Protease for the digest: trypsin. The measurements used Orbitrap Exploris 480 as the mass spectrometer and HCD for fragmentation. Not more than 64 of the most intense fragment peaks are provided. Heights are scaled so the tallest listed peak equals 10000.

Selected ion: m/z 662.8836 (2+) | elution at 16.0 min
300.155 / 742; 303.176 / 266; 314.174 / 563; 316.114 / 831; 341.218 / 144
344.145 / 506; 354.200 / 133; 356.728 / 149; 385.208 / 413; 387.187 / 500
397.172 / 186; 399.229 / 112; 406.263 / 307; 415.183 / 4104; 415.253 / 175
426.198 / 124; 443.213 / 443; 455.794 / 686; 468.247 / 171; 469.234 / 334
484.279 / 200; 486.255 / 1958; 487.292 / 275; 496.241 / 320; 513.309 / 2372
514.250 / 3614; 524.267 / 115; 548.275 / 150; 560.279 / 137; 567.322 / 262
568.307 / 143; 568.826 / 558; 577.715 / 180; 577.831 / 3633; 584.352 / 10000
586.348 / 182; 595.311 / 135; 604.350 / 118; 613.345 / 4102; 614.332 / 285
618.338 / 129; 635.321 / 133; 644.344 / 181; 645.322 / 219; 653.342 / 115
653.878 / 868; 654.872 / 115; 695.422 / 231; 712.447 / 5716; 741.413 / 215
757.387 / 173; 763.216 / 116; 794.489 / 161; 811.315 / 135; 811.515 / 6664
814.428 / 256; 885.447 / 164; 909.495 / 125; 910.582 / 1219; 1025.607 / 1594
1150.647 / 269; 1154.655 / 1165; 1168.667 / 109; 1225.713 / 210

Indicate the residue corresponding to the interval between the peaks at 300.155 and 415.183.
The gap comes to 115.028. The residue that fits is aspartate (D), residue mass 115.027.

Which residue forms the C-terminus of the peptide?
Arginine, R.

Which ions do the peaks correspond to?
m/z 300.16: b3
m/z 303.18: y2
m/z 314.17: int(DVV)
m/z 316.11: int(AED)
m/z 344.15: int(EDV)
m/z 356.73: y6²⁺
m/z 387.19: a4
m/z 397.17: b4-H2O
m/z 406.26: y7²⁺
m/z 415.18: b4
m/z 443.21: int(EDVV)
m/z 455.79: y8²⁺
m/z 486.26: a5
m/z 487.29: y4
m/z 496.24: b5-H2O
m/z 513.31: y9²⁺
m/z 514.25: b5
m/z 567.32: y5-NH3
m/z 568.83: y10-H2O²⁺
m/z 577.83: y10²⁺
m/z 584.35: y5
m/z 595.31: b6-H2O
m/z 604.35: y11-H2O²⁺
m/z 613.35: y11²⁺
m/z 653.88: parent-H2O²⁺
m/z 695.42: y6-NH3
m/z 712.45: y6
m/z 741.41: b7
m/z 794.49: y7-NH3
m/z 811.52: y7
m/z 909.50: b9
m/z 910.58: y8
m/z 1025.61: y9
m/z 1150.65: b11
m/z 1154.66: y10

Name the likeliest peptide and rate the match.
1) VAEDVVKPALQR (prob. 99%)

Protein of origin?
RND transporter, hydrophobe/amphiphile efflux-1 (HAE1) family (MXAN_2967, Q1D847), residues 153 to 164.